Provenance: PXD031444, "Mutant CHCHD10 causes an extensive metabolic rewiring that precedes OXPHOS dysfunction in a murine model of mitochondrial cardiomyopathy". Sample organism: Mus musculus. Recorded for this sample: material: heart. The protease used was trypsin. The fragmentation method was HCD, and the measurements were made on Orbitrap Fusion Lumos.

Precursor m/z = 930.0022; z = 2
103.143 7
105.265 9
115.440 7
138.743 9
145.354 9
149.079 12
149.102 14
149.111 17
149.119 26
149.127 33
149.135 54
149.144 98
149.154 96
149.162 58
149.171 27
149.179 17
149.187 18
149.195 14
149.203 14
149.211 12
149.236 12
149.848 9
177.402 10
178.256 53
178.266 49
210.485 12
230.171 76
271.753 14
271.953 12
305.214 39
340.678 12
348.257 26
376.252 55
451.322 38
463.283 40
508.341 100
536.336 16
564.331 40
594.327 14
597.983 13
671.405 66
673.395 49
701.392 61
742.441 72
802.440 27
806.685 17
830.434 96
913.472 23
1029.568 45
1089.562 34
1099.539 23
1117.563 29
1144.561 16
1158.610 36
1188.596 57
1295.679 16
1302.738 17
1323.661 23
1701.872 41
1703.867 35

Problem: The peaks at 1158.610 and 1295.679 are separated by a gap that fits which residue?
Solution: The gap amounts to 137.069; the matching residue is histidine (H) at residue mass 137.059.

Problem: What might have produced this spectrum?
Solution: (tmtpro)-ASTHETWAYGK(tmtpro)
ID confidence: very strong
Alternatives: none

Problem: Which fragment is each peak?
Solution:
508.341,y2
830.434,b5
742.441,y4
671.405,y3
701.392,b4
1188.596,b8
376.252,b1
673.395,a4
1029.568,y6
463.283,b2
564.331,b3
305.214,intact tag
451.322,y1
1158.610,y7
1089.562,a7
1117.563,b7
802.440,a5
348.257,a1
1099.539,b7-H2O
913.472,b6-H2O
1295.679,y8
536.336,a3

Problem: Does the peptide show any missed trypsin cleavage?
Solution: Zero.

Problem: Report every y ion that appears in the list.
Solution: y1, y2, y3, y4, y6, y7 and y8.